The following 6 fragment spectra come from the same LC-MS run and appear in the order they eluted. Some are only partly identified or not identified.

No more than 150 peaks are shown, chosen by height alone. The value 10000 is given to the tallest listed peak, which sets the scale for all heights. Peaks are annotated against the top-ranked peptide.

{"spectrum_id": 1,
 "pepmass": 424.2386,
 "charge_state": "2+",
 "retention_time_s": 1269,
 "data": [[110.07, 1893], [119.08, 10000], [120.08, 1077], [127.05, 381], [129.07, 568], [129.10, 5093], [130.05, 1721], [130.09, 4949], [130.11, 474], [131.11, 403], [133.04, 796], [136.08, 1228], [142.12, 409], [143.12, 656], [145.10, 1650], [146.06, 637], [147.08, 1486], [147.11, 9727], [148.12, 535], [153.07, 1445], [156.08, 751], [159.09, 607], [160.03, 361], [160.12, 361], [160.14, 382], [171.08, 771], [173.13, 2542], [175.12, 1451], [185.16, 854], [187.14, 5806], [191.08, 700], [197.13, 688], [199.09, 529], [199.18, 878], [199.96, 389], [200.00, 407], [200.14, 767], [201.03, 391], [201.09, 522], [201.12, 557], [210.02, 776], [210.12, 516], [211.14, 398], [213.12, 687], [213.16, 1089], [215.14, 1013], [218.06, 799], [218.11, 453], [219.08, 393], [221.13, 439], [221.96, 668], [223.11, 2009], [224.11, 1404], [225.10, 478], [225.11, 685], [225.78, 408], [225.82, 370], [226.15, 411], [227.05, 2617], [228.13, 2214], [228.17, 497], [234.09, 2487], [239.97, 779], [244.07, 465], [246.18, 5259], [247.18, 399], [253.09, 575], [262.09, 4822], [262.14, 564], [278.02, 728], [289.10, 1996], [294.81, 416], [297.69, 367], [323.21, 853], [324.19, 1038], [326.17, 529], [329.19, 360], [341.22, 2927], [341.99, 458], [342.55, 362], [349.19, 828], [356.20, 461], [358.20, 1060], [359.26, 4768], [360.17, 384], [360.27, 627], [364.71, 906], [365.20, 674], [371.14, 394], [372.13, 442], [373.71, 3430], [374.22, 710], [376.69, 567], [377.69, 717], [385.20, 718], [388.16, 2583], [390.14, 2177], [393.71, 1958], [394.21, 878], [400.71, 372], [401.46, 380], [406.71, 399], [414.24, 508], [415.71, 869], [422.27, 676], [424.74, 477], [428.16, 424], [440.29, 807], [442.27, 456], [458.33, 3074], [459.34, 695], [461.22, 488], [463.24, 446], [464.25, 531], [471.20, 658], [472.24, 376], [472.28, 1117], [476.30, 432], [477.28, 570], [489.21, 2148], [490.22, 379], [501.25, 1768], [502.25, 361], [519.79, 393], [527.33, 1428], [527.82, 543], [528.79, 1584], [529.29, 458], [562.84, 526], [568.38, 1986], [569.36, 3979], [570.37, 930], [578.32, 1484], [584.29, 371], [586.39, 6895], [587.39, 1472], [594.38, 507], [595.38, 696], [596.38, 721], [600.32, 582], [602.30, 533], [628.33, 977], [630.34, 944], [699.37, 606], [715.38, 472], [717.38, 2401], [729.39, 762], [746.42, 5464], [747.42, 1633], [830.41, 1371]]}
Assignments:
147.11 → y1
586.39 → y5
746.42 → y6
246.18 → y2
129.10 → y1-H2O
130.09 → y1-NH3
262.09 → b2
359.26 → y3
569.36 → y5-NH3
373.71 → y6^2+
458.33 → y4
341.22 → int QVL
388.16 → int C(cam)QV
234.09 → a2
390.14 → b3
489.21 → b4
501.25 → int C(cam)QVL
747.42 → y6 M+1
587.39 → y5 M+1
570.37 → y5-NH3 M+1
440.29 → int QVLV
133.04 → C(cam) immonium
729.39 → y6-NH3
374.22 → y6^2+ M+1
459.34 → y4 M+1
365.20 → y6-NH3^2+
471.20 → b4-H2O
360.27 → y3 M+1
148.12 → y1 M+1
602.30 → b5
228.17 → y2-H2O
461.22 → a4
130.11 → y1-H2O M+1
244.07 → b2-H2O
372.13 → b3-H2O
247.18 → y2 M+1
490.22 → b4 M+1
584.29 → b5-H2O
502.25 → int C(cam)QVL M+1
Assignment: TC(cam)QVLVK - confident, 99%

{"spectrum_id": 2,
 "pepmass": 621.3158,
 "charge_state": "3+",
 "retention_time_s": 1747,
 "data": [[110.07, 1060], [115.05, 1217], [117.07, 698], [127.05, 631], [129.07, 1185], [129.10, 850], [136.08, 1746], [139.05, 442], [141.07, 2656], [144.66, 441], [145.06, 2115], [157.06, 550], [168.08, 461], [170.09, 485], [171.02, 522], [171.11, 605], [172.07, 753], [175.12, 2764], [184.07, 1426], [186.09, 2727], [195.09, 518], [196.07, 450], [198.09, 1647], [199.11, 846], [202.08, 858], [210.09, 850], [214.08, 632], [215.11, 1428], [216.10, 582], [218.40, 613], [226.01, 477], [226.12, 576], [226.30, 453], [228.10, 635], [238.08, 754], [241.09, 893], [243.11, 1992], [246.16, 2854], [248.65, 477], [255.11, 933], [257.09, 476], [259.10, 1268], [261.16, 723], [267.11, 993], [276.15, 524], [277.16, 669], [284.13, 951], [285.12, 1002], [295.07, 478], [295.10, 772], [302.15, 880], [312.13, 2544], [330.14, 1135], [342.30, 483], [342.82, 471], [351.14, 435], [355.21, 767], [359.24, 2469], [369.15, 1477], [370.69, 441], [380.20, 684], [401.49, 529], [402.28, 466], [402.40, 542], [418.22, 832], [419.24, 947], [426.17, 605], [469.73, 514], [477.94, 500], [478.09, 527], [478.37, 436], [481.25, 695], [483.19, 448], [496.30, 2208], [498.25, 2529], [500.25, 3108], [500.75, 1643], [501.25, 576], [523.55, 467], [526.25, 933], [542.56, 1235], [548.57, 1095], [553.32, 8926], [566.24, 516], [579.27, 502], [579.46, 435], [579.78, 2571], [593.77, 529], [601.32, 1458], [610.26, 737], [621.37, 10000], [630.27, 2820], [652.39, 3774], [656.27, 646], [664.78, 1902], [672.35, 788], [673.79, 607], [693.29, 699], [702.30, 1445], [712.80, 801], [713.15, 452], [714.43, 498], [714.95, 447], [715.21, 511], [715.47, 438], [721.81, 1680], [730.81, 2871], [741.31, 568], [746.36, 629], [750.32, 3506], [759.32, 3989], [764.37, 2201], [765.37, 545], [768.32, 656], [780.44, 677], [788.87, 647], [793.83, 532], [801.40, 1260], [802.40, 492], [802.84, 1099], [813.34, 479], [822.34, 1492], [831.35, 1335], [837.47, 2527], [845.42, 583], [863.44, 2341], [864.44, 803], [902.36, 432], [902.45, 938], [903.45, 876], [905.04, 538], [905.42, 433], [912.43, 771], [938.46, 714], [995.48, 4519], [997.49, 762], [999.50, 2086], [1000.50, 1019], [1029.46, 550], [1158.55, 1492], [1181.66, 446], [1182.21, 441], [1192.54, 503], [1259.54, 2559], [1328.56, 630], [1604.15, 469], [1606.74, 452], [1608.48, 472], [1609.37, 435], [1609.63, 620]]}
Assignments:
500.25 → y9^2+
863.44 → b7
764.37 → b6
999.50 → y9
500.75 → y9^2+ M+1
601.32 → y5
801.40 → y7
110.07 → H immonium
1000.50 → y9 M+1
902.45 → y8
903.45 → y8 M+1
129.10 → y1-H2O
864.44 → b7 M+1
672.35 → y6
481.25 → b3
380.20 → b2
746.36 → b6-H2O
845.42 → b7-H2O
501.25 → y9^2+ M+2
765.37 → b6 M+1
276.15 → y2
802.40 → y7 M+1
Assignment: K(gg)HTPDAVPTEAPVEEK - fairly confident, 90%

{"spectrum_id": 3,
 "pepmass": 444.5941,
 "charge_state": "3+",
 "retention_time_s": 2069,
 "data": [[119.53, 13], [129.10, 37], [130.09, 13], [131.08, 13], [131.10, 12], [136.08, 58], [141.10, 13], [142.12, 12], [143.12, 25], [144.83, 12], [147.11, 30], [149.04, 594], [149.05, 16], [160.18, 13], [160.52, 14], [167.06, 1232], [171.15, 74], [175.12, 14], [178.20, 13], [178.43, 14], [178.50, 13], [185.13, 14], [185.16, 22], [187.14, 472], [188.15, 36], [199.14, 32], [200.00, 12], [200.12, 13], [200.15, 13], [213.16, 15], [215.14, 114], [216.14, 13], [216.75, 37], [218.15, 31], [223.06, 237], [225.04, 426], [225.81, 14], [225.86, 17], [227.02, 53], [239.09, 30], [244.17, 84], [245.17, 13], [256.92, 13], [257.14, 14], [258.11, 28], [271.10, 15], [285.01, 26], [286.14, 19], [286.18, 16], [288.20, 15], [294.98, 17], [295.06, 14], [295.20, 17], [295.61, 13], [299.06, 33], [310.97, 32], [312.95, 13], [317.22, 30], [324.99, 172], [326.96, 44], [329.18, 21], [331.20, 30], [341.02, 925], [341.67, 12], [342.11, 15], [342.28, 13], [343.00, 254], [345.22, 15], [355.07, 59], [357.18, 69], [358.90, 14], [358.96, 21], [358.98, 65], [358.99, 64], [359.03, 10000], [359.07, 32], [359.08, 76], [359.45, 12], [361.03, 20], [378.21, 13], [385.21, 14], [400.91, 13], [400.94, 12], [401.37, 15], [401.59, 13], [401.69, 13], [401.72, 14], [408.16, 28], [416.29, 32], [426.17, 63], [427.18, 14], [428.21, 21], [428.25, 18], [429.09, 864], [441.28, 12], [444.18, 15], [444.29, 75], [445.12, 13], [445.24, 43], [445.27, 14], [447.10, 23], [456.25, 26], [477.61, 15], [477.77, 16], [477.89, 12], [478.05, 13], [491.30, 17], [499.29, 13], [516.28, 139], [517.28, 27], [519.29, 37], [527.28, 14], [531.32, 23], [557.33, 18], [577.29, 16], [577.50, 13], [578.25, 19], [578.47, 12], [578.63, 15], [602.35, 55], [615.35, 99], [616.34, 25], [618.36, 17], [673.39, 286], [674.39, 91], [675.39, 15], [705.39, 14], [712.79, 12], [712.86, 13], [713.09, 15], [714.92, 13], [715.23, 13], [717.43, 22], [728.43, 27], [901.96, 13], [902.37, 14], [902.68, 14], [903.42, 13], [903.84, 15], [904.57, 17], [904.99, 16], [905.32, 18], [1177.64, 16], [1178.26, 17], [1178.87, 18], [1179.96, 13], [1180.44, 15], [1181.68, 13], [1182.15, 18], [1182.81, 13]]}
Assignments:
516.28 → y5
615.35 → y6
244.17 → y2
171.15 → a2
136.08 → Y immonium
129.10 → y1-H2O
199.14 → b2
147.11 → y1
331.20 → y3
728.43 → y7
517.28 → y5 M+1
616.34 → y6 M+1
717.43 → b5
428.21 → y4-NH3
245.17 → y2 M+1
130.09 → y1-NH3
441.28 → b3
Assignment: VVK(gg)YLVANSPK - tentative, 55%; or VVKYLVANSPK(gg) - doubtful, 5%
The site of the modification is ambiguous.
Probably co-isolated: TLAADVVAK [z=2] - b2 215.14, y2 218.15, b3 286.18, y3 317.22, y4 416.29, y5 531.32, y6 602.35, y7 673.39

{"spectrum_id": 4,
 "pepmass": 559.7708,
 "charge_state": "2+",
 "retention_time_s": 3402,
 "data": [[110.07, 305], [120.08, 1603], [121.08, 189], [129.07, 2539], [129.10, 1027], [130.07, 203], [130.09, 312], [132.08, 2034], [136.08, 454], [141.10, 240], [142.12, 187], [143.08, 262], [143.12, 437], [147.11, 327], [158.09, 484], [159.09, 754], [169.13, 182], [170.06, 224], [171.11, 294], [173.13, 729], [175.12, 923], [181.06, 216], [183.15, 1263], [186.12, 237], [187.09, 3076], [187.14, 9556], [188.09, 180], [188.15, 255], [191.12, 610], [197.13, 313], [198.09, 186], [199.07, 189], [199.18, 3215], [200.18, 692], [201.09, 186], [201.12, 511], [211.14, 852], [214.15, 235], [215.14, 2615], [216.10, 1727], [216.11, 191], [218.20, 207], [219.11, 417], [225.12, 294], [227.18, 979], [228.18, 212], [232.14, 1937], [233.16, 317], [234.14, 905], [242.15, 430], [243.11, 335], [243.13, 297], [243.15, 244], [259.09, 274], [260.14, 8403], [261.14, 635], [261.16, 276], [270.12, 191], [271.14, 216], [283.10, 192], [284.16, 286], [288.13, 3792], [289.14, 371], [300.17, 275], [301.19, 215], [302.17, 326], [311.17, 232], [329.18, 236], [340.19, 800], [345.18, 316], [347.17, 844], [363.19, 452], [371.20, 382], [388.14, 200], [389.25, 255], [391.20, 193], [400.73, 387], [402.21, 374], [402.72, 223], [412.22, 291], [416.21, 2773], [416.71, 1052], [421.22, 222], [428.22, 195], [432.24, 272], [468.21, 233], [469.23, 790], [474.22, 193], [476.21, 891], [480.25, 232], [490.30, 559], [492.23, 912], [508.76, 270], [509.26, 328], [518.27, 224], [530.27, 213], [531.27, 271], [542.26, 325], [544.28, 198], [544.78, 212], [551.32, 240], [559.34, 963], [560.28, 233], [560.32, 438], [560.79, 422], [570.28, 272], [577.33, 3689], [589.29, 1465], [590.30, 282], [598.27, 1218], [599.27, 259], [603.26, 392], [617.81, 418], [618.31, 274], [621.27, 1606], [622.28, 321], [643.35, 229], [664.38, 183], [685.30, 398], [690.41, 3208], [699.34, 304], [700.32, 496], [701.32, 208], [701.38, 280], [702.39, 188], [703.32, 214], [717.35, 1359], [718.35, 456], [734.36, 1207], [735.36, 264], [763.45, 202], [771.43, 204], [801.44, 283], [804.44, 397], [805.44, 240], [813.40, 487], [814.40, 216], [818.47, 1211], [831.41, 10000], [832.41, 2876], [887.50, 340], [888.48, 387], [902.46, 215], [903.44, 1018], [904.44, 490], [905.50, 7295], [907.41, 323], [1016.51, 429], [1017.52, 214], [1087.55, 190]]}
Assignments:
831.41 → y7
260.14 → a2
288.13 → b2
832.41 → y7 M+1
416.21 → y7^2+
621.27 → y5
598.27 → int PLEEE
734.36 → y6
416.71 → y7^2+ M+1
129.10 → y1-H2O
492.23 → y4
234.14 → y2
340.19 → int PLE
469.23 → int PLEE
159.09 → W immonium
261.14 → a2 M+1
813.40 → y7-H2O
363.19 → y3
685.30 → int PLEEES
603.26 → y5-H2O
289.14 → b2 M+1
147.11 → y1
622.28 → y5 M+1
345.18 → y3-H2O
130.09 → y1-NH3
735.36 → y6 M+1
599.27 → int PLEEE M+1
814.40 → y7-H2O M+1
388.14 → int EEE
474.22 → y4-H2O
270.12 → b2-H2O
Assignment: TWPLEEESK - confident, 99%
Probably co-isolated: TLSQLSTTLR [z=2] - y1 175.12, b2 215.14, b3 302.17, y3 389.25, y4 490.30, y5 577.33, y6 690.41, y7 818.47, y8 905.50

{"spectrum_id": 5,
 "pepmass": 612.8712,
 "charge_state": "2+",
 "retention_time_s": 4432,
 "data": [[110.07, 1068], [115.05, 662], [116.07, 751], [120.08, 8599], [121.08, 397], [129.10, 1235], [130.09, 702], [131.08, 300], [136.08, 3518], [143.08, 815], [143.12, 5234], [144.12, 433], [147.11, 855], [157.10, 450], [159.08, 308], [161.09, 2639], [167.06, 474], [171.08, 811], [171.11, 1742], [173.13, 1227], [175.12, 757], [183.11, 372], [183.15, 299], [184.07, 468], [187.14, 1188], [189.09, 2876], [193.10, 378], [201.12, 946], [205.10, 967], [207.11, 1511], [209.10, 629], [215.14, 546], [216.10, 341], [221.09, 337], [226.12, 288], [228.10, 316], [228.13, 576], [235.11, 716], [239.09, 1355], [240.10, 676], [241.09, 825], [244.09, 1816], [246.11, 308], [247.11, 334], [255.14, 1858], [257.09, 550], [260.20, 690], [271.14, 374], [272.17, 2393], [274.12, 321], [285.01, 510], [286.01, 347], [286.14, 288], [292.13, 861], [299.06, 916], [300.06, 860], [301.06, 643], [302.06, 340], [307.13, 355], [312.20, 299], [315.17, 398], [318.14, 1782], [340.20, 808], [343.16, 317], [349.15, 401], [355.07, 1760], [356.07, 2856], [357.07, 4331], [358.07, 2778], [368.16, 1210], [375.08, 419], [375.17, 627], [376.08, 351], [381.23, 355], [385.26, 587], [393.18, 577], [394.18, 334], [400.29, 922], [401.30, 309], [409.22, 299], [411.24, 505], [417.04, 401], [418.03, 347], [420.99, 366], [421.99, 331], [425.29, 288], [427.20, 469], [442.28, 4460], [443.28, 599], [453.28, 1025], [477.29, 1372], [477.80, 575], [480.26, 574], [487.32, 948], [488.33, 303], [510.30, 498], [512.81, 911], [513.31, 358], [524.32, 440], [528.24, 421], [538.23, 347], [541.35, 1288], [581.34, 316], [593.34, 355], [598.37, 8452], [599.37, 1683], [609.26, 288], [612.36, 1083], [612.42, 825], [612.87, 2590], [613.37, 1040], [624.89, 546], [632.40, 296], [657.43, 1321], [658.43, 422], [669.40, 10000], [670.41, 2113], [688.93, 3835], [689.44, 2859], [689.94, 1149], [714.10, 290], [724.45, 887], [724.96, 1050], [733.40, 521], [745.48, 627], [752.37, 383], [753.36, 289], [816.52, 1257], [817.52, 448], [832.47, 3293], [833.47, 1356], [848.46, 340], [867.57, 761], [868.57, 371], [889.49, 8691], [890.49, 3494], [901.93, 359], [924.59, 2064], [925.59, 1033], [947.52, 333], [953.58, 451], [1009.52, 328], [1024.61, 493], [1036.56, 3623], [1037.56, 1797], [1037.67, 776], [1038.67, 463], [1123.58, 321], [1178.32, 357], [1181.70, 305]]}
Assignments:
612.87 → p^2+
477.29 → y9^2+
816.52 → y8
129.10 → y1-H2O
173.13 → a2
110.07 → H immonium
613.37 → p^2+ M+1
201.12 → b2
512.81 → y10^2+
147.11 → y1
130.09 → y1-NH3
260.20 → y2
745.48 → y7
477.80 → y9^2+ M+1
480.26 → b5
1024.61 → y10
953.58 → y9
817.52 → y8 M+1
183.11 → b2-H2O
513.31 → y10^2+ M+1
381.23 → a4
593.34 → b6
848.46 → b9-H2O
947.52 → b10-H2O
409.22 → b4
632.40 → y6
Assignment: SIAHAIVSSVLK - fairly confident, 90%

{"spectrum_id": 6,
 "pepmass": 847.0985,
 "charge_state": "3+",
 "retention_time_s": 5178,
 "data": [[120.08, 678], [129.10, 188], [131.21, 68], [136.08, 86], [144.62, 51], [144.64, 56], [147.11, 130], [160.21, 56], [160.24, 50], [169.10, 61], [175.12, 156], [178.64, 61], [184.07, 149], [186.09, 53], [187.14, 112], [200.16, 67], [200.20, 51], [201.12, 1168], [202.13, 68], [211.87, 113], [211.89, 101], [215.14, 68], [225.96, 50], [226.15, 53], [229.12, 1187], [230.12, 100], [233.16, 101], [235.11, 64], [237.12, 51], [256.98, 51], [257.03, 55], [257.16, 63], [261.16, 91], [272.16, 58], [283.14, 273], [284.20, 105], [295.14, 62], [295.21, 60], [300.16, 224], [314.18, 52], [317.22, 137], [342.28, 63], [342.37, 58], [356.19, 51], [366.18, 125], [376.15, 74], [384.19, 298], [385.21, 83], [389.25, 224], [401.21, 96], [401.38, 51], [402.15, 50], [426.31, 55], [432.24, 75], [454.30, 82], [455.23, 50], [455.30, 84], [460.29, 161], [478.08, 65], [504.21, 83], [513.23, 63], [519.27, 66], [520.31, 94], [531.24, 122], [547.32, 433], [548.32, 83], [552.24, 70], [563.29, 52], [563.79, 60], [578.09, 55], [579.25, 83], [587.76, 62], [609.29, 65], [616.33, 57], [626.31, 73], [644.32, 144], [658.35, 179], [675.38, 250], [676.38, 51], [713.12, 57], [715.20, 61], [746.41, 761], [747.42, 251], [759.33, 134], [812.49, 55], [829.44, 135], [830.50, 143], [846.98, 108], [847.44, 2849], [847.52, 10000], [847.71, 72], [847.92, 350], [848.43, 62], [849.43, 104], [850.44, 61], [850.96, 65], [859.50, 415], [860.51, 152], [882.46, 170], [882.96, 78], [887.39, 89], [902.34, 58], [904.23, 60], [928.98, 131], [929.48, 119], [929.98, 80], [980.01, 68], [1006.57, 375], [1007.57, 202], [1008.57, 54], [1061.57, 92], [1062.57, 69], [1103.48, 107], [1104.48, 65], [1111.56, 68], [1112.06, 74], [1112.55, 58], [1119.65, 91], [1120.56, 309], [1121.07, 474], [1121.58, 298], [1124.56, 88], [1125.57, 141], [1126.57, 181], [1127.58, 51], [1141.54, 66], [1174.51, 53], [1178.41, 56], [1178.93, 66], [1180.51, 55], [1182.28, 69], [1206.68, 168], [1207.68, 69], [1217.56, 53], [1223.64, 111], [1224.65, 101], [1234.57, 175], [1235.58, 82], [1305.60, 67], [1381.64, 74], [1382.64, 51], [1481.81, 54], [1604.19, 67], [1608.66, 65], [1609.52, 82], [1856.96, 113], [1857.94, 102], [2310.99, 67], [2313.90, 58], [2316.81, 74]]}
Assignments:
229.12 → b2
201.12 → a2
746.41 → y6
120.08 → F immonium
547.32 → y4
859.50 → y7
1006.57 → y8
384.19 → int PGQT
283.14 → int PGQ
747.42 → y6 M+1
675.38 → y5
300.16 → b3
389.25 → y2
1007.57 → y8 M+1
129.10 → y1-H2O
658.35 → y5-NH3
1206.68 → y10
460.29 → y3
860.51 → y7 M+1
928.98 → y15^2+
147.11 → y1
929.48 → y15^2+ M+1
1856.96 → y15
233.16 → int LF-CO
230.12 → b2 M+1
401.21 → int SAK(gg)
261.16 → int LF
1119.65 → y9
136.08 → Y immonium
548.32 → y4 M+1
504.21 → int PYDQ
929.98 → y15^2+ M+2
1112.06 → y19-H2O^2+ M+1
376.15 → int PYD
1207.68 → y10 M+1
202.13 → a2 M+1
1111.56 → y19-H2O^2+
235.11 → int FS
169.10 → int AP
272.16 → a3
1112.55 → y19-H2O^2+ M+2
1008.57 → y8 M+2
1481.81 → y12
186.09 → int GQ
314.18 → int AK(gg)
676.38 → y5 M+1
Assignment: DIAPGQTPYDQFSLFLAQSAK(gg)K - confident, 99%

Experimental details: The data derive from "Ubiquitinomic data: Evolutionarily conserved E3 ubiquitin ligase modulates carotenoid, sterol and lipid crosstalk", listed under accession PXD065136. Biological source: Phaffia rhodozyma. The sample: strain: CBS 6938; material: cells; time: 12 h culture; extract: K-ε-GG ubiquitin remnant peptide enrichment. The proteins underwent trypsin digestion. Instrument: Q Exactive HF-X, HCD.